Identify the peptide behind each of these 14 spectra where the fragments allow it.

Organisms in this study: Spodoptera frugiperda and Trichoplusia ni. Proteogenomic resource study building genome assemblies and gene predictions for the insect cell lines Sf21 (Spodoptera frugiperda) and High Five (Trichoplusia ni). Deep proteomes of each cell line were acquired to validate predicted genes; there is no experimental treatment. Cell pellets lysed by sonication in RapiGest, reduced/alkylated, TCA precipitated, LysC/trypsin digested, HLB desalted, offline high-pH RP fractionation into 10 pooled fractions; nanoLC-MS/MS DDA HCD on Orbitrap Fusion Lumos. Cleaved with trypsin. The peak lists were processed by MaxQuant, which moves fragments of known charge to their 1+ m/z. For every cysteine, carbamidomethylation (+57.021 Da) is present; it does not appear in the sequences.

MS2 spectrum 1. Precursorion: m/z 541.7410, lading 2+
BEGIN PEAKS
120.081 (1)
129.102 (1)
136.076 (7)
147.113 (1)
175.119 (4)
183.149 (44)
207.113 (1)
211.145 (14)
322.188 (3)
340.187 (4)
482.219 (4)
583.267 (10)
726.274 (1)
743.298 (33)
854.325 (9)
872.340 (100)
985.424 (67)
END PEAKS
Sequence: no peptide assigned
Observed mass: 1081.467 Da

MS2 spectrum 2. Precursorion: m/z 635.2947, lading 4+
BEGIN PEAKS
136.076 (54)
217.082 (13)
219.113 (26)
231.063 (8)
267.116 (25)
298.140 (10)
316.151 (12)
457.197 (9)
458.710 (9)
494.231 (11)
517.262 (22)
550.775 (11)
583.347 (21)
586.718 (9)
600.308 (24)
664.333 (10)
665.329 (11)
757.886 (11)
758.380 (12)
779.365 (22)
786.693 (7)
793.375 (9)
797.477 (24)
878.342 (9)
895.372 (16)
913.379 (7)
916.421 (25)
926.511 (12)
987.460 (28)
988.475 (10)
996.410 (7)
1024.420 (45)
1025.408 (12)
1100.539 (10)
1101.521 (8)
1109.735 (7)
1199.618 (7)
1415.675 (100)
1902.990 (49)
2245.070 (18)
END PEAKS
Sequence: unassigned
Observed mass: 2537.150 Da

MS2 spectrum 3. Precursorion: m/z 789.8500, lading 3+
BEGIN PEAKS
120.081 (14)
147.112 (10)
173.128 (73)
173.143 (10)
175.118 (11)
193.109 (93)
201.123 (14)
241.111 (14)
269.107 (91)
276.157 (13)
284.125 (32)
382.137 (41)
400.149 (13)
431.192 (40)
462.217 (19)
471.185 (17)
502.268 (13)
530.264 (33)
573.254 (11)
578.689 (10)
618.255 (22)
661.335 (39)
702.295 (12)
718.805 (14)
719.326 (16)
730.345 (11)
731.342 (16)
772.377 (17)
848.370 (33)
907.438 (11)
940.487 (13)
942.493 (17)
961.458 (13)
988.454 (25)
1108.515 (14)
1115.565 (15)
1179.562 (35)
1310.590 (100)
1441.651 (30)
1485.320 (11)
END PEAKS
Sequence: not identified
Observed mass: 2366.528 Da

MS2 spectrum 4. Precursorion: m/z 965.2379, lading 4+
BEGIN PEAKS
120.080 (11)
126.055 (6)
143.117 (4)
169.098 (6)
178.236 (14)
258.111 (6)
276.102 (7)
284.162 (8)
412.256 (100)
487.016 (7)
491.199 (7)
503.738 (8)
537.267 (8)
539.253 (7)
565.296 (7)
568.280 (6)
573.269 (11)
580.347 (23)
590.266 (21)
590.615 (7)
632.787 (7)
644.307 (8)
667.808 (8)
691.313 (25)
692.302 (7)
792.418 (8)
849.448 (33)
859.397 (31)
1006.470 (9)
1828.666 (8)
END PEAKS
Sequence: M[Oxidation]QSQVTPAFAGEAAAAAPAPAEATLVDLAELGPDPAPPAK
Est. probability: 90%
Bond coverage: 10 of 39
Observed mass: 3856.922 Da
Matched peaks:
412.256 → y4
849.448 → y9
859.397 → b8
691.313 → b6
580.347 → y6
590.266 → b5
120.080 → F immonium
573.269 → internal PAFAGE
1006.470 → b9
792.418 → y8
537.267 → internal PAPAEA
491.199 → b4
276.102 → b2
258.111 → internal AGE
169.098 → internal PA

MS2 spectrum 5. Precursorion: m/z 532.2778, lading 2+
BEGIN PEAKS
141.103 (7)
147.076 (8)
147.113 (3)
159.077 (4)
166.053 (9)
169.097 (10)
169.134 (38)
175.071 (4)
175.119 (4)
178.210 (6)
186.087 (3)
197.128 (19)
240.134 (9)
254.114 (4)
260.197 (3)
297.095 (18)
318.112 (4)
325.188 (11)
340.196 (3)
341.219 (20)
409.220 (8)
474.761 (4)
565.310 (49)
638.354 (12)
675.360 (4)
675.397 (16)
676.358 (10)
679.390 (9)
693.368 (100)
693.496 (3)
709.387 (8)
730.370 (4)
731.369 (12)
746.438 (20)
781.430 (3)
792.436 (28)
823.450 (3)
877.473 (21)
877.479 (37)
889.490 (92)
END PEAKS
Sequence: SSPVQGVYAR
Est. probability: 90%
Bond coverage: 6 of 9
Observed mass: 1062.541 Da
Matched peaks:
693.368 → y6
889.490 → y8
565.310 → y5
169.134 → internal PV-CO
792.436 → y7
197.128 → internal PV
325.188 → internal PVQ
147.076 → a2
409.220 → y3
175.071 → b2
175.119 → y1
254.114 → b3-H2O
186.087 → internal QG

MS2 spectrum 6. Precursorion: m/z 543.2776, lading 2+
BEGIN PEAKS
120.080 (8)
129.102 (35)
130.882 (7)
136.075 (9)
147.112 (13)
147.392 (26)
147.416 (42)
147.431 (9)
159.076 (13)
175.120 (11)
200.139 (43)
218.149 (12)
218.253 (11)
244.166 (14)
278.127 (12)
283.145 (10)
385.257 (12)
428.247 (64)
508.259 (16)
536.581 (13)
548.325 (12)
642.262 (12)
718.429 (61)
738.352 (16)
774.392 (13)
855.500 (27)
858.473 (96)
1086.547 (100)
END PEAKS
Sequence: no confident match
Observed mass: 1084.541 Da

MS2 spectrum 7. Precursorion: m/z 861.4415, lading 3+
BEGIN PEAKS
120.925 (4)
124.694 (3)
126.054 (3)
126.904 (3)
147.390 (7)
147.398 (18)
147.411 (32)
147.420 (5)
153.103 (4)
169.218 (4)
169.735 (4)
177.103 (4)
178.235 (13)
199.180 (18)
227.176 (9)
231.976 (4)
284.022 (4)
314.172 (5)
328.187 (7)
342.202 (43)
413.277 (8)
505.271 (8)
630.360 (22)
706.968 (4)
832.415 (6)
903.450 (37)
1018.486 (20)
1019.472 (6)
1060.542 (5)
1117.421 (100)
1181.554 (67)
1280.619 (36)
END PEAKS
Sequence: unknown
Observed mass: 2581.303 Da

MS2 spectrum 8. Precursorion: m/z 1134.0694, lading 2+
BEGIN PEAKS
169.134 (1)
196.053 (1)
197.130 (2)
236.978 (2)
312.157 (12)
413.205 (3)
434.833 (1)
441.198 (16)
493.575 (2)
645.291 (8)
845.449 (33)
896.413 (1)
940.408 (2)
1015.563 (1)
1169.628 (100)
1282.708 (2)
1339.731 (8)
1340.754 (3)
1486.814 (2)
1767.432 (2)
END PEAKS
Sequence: no peptide assigned
Observed mass: 2266.124 Da

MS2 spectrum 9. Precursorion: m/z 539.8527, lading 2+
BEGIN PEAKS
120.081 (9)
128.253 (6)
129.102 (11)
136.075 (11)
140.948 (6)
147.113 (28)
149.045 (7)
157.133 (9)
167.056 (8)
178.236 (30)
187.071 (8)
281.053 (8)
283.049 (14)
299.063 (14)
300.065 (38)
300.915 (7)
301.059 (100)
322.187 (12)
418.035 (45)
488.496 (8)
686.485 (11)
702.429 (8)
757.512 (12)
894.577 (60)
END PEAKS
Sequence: ALHALLTLVK
Est. probability: 90%
Bond coverage: 4 of 9
Observed mass: 1077.691 Da
Matched peaks:
894.577 → y8
147.113 → y1
757.512 → y7
322.187 → b3
686.485 → y6
129.102 → y1-H2O
157.133 → a2
702.429 → b7-H2O

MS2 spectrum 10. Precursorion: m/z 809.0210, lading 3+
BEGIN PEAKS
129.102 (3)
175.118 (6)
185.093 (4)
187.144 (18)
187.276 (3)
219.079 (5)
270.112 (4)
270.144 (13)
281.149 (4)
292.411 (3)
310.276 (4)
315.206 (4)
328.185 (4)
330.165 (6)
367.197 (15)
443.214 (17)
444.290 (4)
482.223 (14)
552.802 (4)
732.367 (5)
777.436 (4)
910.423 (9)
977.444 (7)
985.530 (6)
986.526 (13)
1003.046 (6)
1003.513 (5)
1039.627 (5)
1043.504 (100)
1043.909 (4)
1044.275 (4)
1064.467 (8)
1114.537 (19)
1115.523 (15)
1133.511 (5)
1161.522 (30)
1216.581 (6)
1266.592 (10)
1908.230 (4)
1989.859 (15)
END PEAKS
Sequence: DSQTDKIEDTMPSNMNNEEVK
Est. probability: 90%
Bond coverage: 5 of 20
Observed mass: 2424.041 Da
Matched peaks:
1161.522 → y10
1064.467 → y9
977.444 → y8
1133.511 → b10
732.367 → y6
129.102 → y1-H2O

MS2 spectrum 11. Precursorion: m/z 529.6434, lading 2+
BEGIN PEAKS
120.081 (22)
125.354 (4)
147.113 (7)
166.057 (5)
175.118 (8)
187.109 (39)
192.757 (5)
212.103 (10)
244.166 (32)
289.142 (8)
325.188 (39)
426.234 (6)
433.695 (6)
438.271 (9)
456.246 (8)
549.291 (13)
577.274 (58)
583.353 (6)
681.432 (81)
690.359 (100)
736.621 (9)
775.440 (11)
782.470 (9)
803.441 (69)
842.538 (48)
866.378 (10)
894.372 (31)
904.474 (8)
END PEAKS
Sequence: no confident match
Observed mass: 1057.272 Da

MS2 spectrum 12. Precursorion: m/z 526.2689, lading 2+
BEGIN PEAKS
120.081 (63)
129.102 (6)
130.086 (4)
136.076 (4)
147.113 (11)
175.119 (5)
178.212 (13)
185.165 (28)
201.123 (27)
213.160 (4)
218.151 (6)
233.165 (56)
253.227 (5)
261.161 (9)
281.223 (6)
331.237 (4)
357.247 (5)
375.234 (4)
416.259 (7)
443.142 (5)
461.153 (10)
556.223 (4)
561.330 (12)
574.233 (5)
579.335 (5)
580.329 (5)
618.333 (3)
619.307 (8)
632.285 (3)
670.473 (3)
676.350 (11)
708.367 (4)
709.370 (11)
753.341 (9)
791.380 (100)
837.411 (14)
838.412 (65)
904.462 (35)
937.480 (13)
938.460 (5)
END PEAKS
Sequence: no reliable match
Observed mass: 1050.523 Da

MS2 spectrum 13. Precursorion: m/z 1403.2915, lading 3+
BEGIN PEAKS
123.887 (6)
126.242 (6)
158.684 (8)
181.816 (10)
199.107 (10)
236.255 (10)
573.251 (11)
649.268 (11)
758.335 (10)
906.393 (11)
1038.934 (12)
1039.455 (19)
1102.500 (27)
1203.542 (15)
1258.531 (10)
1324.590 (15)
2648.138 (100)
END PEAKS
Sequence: TPTTDNQTSETVIATPSTSAEPTSDNKDDTPVEQEDEEK
Est. probability: 60%
Could also be: anything else, 40%
Observed mass: 4206.853 Da
Matched peaks:
2648.138 → y24
1102.500 → y9
1324.590 → y24^2
1203.542 → y10
649.268 → y5
573.251 → internal PSTSAE
1258.531 → b12-NH3
758.335 → b7
199.107 → b2

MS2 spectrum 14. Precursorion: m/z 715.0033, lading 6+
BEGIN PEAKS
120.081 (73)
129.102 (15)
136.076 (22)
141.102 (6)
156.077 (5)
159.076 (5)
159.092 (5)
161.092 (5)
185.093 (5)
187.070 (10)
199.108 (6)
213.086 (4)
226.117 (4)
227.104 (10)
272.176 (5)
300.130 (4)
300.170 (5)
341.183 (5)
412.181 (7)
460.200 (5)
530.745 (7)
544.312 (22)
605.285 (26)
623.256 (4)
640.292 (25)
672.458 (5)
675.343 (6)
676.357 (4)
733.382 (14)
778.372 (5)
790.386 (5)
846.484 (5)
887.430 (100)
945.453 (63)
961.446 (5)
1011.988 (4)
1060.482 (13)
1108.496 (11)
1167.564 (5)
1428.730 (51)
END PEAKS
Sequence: DAFPENALDPINKPTFWPHTEDEQLGYVDPDKPAHSGH
Est. probability: 60%
Could also be: anything else, 40%
Observed mass: 4283.976 Da
Matched peaks:
120.081 → F immonium
945.453 → y9
605.285 → y6
640.292 → internal PENALD
136.076 → Y immonium
733.382 → y7
1060.482 → y10
227.104 → internal PE
187.070 → b2
530.745 → y10^2
412.181 → internal PENA
199.108 → internal PT
159.076 → a2
156.077 → y1
159.092 → W immonium
185.093 → internal DP-CO
341.183 → internal PDK
213.086 → internal DP
300.130 → y3